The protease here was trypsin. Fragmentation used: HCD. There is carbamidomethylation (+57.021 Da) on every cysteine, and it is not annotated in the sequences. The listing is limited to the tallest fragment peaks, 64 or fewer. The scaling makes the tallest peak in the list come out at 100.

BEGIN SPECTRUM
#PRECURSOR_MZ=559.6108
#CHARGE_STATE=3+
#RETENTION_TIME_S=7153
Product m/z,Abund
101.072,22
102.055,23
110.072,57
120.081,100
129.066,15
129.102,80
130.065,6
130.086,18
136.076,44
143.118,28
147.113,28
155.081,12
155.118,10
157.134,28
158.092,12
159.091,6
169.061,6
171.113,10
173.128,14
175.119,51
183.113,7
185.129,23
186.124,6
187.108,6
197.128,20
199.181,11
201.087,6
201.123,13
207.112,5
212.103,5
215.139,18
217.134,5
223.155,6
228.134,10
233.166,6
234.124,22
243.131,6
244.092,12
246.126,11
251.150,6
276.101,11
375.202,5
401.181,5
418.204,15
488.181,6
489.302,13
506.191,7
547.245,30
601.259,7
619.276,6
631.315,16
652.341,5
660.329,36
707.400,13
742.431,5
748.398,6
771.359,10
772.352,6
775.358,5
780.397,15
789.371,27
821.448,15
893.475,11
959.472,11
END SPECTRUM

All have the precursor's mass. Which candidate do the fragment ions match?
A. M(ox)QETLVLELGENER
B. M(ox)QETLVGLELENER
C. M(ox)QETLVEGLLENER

Option B.

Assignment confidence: 99%
Matched peaks:
Q immonium: 101.072
E immonium: 102.055
y1-NH3: 158.092
y1: 175.119
b2-CH4SO: 212.103
b2: 276.101
y3-NH3: 401.181
y3: 418.204
b4-H2O: 488.181
b4: 506.191
y4: 547.245
b5-H2O: 601.259
b5: 619.276
y5: 660.329
y6-H2O: 771.359
y6-NH3: 772.352
b7: 775.358
y6: 789.371
y8: 959.472